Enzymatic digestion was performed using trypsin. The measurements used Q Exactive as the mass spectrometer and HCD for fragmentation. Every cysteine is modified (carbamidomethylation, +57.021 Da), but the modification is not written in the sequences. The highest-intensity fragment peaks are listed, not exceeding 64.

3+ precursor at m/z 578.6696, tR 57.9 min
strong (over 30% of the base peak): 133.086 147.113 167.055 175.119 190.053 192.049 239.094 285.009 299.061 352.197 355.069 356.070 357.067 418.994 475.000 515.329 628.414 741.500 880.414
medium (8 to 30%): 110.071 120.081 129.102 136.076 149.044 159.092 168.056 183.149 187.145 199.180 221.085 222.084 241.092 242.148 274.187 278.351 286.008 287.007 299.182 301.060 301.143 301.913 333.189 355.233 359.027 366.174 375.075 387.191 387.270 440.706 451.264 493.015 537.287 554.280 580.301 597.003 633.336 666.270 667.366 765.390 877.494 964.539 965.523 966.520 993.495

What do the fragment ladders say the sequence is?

At charge 3+, a precursor m/z of 578.6696 gives a neutral mass of 1732.987 Da.

In the y series, reading runs from the C-terminus and begins at water plus a proton (19.018):
y1 175.119: +156.101 = R
y2 274.187: +99.068 = V
y3 387.270: +113.083 = L/I
y4 515.329: +128.059 = Q
y5 628.414: +113.085 = L/I
y6 741.500: +113.086 = L/I
What remains between the final y ion and the whole peptide (MH+)? 992.49 = an open gap

b ladder (N-terminus first), start = proton (1.007):
b(n) 352.197: +351.190 = an open gap
b(n) 451.264: +99.067 = V
b(n) 580.301: +129.037 = E
b(n) 765.390: +185.089 = a gap that could be A + N, or G + Q
b(n) 880.414: +115.024 = D
b(n) 993.495: +113.081 = L/I

Sequence with mass gaps: {351.190}VE{185.089}DLLLQLVR. L is written for L/I.

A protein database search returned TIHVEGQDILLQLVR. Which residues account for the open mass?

351.190: TIH, 351.191 by calculation
185.089: GQ, 185.080 by calculation
The peptide's calculated mass is 1732.984 Da.

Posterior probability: 99%
Identified fragments: [(175.119, "y1"), (274.187, "y2"), (387.270, "y3"), (515.329, "y4"), (628.414, "y5"), (741.500, "y6"), (352.197, "b3"), (451.264, "b4"), (580.301, "b5"), (765.390, "b7"), (880.414, "b8"), (440.706, "b8^2"), (993.495, "b9"), (187.145, "a2"), (355.233, "int(LLQ)"), (366.174, "int(HVE)"), (110.071, "H immonium")]